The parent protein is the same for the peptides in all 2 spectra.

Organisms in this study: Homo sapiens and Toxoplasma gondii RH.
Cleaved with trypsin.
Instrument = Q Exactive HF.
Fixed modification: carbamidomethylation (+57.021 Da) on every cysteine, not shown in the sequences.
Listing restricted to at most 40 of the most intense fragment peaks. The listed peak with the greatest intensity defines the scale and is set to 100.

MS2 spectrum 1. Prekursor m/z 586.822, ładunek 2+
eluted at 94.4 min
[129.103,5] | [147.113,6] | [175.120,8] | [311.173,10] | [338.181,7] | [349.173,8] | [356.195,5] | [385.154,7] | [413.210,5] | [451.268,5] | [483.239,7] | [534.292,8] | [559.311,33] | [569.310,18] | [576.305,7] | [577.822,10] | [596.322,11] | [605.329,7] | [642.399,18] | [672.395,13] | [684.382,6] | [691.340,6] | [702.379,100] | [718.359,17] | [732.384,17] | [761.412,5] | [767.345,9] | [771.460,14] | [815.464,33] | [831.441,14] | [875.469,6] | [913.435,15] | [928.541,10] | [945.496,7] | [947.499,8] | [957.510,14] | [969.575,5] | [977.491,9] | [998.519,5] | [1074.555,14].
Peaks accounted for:
ion	m/z
y1	147.11
y3	349.17
y5	559.31
y6	672.40
y7	771.46
y1-H2O	129.10
b3-NH3	385.15
b4-H2O	483.24
b5-H2O	596.32
p-H2O^2	577.82
Top hit: QCIVLPISDK
Probability correct: 99%

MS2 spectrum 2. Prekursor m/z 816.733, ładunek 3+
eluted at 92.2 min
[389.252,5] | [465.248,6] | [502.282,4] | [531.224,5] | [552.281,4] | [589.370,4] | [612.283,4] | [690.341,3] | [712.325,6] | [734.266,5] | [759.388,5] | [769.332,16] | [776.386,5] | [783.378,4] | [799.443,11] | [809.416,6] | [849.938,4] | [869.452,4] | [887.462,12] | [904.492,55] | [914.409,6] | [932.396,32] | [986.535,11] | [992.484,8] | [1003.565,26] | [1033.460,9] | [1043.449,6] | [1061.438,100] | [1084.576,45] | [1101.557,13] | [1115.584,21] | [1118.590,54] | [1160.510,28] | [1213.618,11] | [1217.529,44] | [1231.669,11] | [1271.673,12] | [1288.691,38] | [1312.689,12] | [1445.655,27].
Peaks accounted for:
ion	m/z
y3	389.25
y5	589.37
y8	904.49
y9	1003.57
y9^2	502.28
y10	1118.59
y11	1231.67
y12	1288.69
y18^2	992.48
b4	465.25
b5	552.28
b7	769.33
b8	932.40
b9	1061.44
b9^2	531.22
b10	1160.51
b11	1217.53
b13	1445.66
y7-H2O	799.44
y8-NH3	887.46
y9-NH3	986.54
y10-NH3	1101.56
y12-NH3	1271.67
Top hit: DVLHSCGYEVGLDVSNNTVNKK
Probability correct: 99%

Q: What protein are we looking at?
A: threonine--tRNA ligase (BN1205_007520, B9Q2S1, Toxoplasma gondii).

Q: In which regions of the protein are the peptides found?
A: QCIVLPISDK (734-743), DVLHSCGYEVGLDVSNNTVNKK (753-774).

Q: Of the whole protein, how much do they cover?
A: Of 844 residues, they cover 32 (4%).